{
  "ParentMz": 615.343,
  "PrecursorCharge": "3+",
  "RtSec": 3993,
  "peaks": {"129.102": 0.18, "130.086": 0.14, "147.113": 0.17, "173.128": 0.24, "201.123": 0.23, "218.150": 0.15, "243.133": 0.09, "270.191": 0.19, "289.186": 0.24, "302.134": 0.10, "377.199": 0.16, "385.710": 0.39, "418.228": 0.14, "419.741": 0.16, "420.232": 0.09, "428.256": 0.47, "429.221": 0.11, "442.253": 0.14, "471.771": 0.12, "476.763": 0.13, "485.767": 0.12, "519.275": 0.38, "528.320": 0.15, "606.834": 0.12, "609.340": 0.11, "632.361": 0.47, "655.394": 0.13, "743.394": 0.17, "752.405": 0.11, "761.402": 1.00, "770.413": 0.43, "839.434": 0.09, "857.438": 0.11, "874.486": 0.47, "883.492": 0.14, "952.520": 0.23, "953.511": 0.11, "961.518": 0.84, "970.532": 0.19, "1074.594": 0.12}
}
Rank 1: RLKEQDLSIELTEAAK 99%
Molecular formula: C79H138N22O28
Theoretical neutral mass: 1843.0051 Da
Share of listed intensity explained: 83%
Backbone bonds with an ion: 12 of 15
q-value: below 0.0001
Organism: Bacillus atrophaeus
Stretches of unproven order: R1-L2, K3-Q5
Matched peaks: 129.102 y1-H2O; 130.086 y1-NH3; 147.113 y1; 201.123 y2-NH3; 218.150 y2; 243.133 internal IE; 270.191 b2; 289.186 y3; 302.134 internal TEA; 377.199 b6-NH3 2+; 385.710 b6 2+; 418.228 y4; 442.253 b7 2+; 476.763 b8-H2O 2+; 485.767 b8 2+; 519.275 y5; 606.834 b10 2+; 609.340 precursor-H2O 3+; 632.361 y6; 655.394 b5; 743.394 y7-H2O; 752.405 b6-H2O; 761.402 y7; 770.413 b6; 874.486 y8; 883.492 b7; 952.520 b8-H2O; 953.511 b8-NH3; 961.518 y9; 970.532 b8; 1074.594 y10

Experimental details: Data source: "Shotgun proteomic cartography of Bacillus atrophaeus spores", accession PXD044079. Organism of origin: Bacillus atrophaeus ATCC 9372. Sample details: strain: ATCC 9372; material: spores; extract: SDS-PAGE single band, trypsin digest. Digestion enzyme: trypsin. For these measurements the instrument was Q Exactive HF.